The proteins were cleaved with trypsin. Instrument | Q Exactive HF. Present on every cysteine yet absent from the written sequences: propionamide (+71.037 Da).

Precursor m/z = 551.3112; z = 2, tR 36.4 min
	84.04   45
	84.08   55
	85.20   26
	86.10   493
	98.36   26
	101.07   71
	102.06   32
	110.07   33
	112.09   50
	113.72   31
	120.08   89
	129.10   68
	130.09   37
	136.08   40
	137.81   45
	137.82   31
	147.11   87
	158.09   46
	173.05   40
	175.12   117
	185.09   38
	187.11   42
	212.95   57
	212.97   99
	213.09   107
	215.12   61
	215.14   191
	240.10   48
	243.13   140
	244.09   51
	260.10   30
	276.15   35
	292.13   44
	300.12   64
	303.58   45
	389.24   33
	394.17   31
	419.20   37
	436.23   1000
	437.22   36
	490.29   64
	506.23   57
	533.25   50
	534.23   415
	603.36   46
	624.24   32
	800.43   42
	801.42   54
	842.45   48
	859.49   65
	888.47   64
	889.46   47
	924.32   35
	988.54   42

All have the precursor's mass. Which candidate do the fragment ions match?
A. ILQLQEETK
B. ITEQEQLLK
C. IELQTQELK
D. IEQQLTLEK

D

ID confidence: 99%
Ions assigned: 84.04 (imm E-H2O), 84.08 (imm K-NH3), 86.10 (imm L/I), 101.07 (imm Q), 102.06 (imm E), 129.10 (y(1)-H2O), 130.09 (y(1)-NH3), 147.11 (y(1)), 215.14 (a(2)), 243.13 (b(2)), 276.15 (y(2)), 389.24 (y(3)), 490.29 (y(4)), 603.36 (y(5)), 859.49 (y(7)), 988.54 (y(8))